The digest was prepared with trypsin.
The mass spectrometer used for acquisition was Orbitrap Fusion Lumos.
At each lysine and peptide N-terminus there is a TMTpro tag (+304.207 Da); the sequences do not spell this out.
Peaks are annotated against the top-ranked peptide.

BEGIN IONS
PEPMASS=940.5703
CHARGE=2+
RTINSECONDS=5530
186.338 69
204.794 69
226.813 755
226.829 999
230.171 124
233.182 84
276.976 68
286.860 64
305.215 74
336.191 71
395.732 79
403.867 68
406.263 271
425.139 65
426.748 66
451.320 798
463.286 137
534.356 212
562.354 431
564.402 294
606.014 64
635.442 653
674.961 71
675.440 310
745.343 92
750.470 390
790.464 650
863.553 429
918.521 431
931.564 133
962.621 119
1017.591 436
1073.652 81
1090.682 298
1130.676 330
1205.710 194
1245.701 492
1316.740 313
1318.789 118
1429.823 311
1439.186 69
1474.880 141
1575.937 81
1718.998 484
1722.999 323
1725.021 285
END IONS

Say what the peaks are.
451.320 [y1] | 635.442 [y3] | 790.464 [b5] | 1245.701 [b9] | 1017.591 [b7] | 562.354 [b3] | 918.521 [b6] | 863.553 [y5] | 750.470 [y4] | 1130.676 [b8] | 1316.740 [b10] | 1429.823 [b11] | 675.440 [b4] | 1090.682 [y7] | 564.402 [y2] | 406.263 [b1] | 534.356 [a3] | 1205.710 [y8] | 1474.880 [y11] | 463.286 [b2] | 931.564 [prec-18^2] | 962.621 [y6] | 1318.789 [y9] | 1073.652 [y7-17] | 305.215 [intact tag]

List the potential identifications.
- TGVLDQVLDALK (prob. 99%)

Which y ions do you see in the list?
y1, y2, y3, y4, y5, y6, y7, y8, y9 and y11.

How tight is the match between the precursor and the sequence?
Error -0.8 ppm vs. calculated m/z 940.5711.

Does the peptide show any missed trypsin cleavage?
None present.

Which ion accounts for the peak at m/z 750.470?
The peak at m/z 750.470 is the ion y4, which here means the last 4 residues (DALK), charge 1+.